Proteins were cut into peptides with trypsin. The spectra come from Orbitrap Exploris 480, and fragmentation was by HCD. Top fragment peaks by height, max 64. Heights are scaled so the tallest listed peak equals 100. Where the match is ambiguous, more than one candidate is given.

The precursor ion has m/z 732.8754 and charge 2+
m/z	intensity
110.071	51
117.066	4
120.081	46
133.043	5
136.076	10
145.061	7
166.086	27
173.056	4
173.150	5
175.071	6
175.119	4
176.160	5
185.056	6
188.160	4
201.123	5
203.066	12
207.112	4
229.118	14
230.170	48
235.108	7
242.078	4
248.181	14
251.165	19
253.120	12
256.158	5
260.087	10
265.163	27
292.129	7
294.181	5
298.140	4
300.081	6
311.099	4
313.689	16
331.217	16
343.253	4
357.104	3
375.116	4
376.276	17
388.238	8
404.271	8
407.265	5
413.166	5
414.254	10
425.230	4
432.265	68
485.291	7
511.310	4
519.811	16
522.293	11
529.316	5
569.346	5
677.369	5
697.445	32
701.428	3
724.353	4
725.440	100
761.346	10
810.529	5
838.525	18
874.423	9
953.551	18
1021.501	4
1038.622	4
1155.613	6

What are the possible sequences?
(tmt)-TTPPVLDSDGSF, 99%

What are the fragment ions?
117.066 (internal GS-CO) | 120.081 (imm(F)) | 145.061 (internal GS) | 166.086 (y1) | 173.056 (internal DG) | 175.071 (internal DS-CO) | 185.056 (internal DS-H2O) | 201.123 (internal LD-CO) | 203.066 (internal DS) | 229.118 (internal LD) | 230.170 (tag ion) | 235.108 (y2-H2O) | 242.078 (internal SDG-H2O) | 253.120 (y2) | 260.087 (internal SDG) | 292.129 (y3-H2O) | 294.181 (internal PPV) | 331.217 (b1) | 375.116 (internal DSDG) | 404.271 (a2) | 407.265 (internal PPVL) | 414.254 (b2-H2O) | 432.265 (b2) | 511.310 (b3-H2O) | 522.293 (internal PPVLD) | 529.316 (b3) | 697.445 (a5) | 725.440 (b5) | 810.529 (a6) | 838.525 (b6) | 953.551 (b7) | 1155.613 (b9)